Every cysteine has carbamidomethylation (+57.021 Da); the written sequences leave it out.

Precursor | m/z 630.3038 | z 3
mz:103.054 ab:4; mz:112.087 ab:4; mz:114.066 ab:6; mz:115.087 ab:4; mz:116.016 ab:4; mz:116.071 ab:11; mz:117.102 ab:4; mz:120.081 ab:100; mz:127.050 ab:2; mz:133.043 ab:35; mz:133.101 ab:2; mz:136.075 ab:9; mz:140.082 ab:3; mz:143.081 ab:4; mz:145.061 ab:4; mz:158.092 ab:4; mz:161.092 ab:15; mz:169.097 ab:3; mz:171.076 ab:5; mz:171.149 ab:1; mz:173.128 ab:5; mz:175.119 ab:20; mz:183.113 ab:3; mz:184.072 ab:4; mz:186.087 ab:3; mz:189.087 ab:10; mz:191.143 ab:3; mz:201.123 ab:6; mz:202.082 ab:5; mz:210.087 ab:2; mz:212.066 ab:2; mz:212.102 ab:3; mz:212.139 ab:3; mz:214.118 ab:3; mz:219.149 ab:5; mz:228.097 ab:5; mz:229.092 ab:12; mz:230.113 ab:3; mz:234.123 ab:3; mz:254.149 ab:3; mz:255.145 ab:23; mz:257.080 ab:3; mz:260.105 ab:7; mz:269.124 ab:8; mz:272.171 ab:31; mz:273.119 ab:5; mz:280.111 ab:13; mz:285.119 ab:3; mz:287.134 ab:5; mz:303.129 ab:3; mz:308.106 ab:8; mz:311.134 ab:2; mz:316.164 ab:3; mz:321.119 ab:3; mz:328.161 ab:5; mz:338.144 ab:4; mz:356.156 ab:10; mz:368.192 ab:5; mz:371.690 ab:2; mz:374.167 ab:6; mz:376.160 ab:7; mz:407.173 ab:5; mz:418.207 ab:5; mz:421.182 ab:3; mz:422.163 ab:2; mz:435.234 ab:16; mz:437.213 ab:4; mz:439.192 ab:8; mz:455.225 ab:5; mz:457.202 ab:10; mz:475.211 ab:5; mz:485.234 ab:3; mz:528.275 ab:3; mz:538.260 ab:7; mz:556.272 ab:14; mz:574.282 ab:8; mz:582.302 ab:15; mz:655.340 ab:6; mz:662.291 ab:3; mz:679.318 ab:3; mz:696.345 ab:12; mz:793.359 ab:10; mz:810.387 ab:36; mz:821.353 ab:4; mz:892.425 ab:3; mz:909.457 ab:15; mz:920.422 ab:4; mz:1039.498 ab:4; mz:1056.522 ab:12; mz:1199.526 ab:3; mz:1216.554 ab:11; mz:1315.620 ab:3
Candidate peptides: {"TSGGATVVCFVNNFYPR": "99%"}
Modified residues: only the fixed ones
Formula: C84H125N23O25S
Error: -2.2 ppm
Matched intensity: 80%
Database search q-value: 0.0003
Source protein: Ig kappa chain C region, A allele (P01836)
Organism: Rattus norvegicus
Residues whose order the peaks leave open: T1-S2
Matched peaks: imm R-17 at 112.087; imm F at 120.081; int. SG-18 at 127.050; imm C(cam) at 133.043; imm Y at 136.075; int. SG at 145.061; y1-17 at 158.092; a2 at 161.092; b2-18 at 171.076; int. TV-28 at 173.128; y1 at 175.119; int. TV-18 at 183.113; int. SGG-18 at 184.072; int. GGA at 186.087; b2 at 189.087; int. TV at 201.123; int. SGG at 202.082; int. GAT-18 at 212.102; int. VN at 214.118; b3-18 at 228.097; int. NN at 229.092; int. GAT at 230.113; y2-17 at 255.145; int. VC at 260.105; y2 at 272.171; int. SGGA at 273.119; int. CF-28 at 280.111; b4-18 at 285.119; int. GGAT at 287.134; b4 at 303.129; int. CF at 308.106; int. VNN at 328.161; b5-18 at 356.156; b5 at 374.167; int. NNF at 376.160; int. VCF at 407.173; y3-17 at 418.207; y3 at 435.234; b6-18 at 457.202; b6 at 475.211; b7-18 at 556.272; b7 at 574.282; y4 at 582.302; b8-18 at 655.340; y5-17 at 679.318; y5 at 696.345; y6-17 at 793.359; y6 at 810.387; y7-17 at 892.425; y7 at 909.457; y8-17 at 1039.498; y8 at 1056.522; y9-17 at 1199.526; y9 at 1216.554; y10 at 1315.620

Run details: Sampled organism(s): Rattus norvegicus. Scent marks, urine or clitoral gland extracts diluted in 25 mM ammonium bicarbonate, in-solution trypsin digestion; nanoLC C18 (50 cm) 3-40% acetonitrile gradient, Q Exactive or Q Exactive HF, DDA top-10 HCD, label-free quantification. Sample details: method: nanoLC-MS/MS, data-dependent acquisition, label-free. Peptides were produced with trypsin as the protease.